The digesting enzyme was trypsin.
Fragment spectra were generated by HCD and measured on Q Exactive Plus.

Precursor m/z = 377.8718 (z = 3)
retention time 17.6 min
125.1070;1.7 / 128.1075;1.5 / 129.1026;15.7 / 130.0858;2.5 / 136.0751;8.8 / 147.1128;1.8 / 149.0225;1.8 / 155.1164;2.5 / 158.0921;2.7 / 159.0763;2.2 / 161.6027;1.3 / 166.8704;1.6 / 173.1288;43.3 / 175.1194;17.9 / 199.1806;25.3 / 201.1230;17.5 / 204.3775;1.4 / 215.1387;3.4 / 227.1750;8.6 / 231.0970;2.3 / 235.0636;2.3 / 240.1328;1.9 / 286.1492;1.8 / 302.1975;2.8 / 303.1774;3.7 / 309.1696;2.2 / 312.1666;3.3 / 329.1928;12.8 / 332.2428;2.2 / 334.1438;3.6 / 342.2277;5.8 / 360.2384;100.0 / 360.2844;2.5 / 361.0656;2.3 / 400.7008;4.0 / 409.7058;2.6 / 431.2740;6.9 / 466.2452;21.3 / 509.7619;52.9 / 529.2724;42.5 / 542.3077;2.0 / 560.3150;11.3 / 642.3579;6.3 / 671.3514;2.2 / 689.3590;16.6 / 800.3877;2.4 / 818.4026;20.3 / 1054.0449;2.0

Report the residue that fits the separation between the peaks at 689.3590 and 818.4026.
Gap 129.0436: glutamate (E), residue mass 129.0426.

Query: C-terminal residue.
Arginine (R).

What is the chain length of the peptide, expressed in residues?
Residues: 9.

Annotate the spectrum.
y1 175.1194 | y2 303.1774 | y3 431.2740 | y4 560.3150 | y5 689.3590 | y6 818.4026 | y6^2 409.7058 | y7^2 466.2452 | y8^2 509.7619 | b2 201.1230 | y1-NH3 158.0921 | y2-NH3 286.1492 | y4-H2O 542.3077 | y5-H2O 671.3514 | y6-H2O 800.3877 | y6-H2O^2 400.7008 | a2 173.1288

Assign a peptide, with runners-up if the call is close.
{"LSLEEEKQR": 0.99}

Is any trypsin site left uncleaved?
1 in total, after K7.

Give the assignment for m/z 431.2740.
That peak, m/z 431.2740, is y3: the last 3 residues (KQR), charge 1+.

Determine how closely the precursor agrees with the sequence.
Computed m/z 377.8717, giving +0.4 ppm error.

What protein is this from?
26S proteasome non-ATPase regulatory subunit 4 (psmD4, Q553E0), residues 215 to 223.